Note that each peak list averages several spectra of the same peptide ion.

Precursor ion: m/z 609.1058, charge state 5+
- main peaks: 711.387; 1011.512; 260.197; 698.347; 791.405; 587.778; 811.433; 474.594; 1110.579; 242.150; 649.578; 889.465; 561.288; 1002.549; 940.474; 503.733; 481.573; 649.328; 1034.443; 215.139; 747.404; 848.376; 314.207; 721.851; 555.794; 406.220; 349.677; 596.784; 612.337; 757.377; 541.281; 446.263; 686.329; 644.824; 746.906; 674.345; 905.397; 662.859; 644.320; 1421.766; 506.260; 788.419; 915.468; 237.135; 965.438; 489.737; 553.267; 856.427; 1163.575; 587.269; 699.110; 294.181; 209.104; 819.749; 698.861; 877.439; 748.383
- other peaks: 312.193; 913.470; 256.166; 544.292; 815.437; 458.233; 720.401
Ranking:
  AAVVHS(carb)GGM(ox)DEVSLHAPTIVAELHDGEIK [98%]
Matched intensity: 51%
Labelled peaks:
ion	m/z
y2	260.197
y4	446.263
y5	561.288
y6	698.347
y6++	349.677
y7	811.433
y7++	406.220
y8	940.474
y9	1011.512
y9++	506.260
y10	1110.579
y10++	555.794
y11++	612.337
y12++	662.859
y13	1421.766
y13++	711.387
y13+++	474.594
y14++	746.906
y15++	815.437
b3	242.150
b23-H2O++	1163.575
internal HA	209.104
internal TI	215.139
internal VH	237.135
internal PTI-H2O	294.181
internal PTI	312.193
internal TIV	314.207
y14++ 13C	747.404

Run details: In terms of species, the sample is from Escherichia coli. The peptide ions were fragmented by HCD.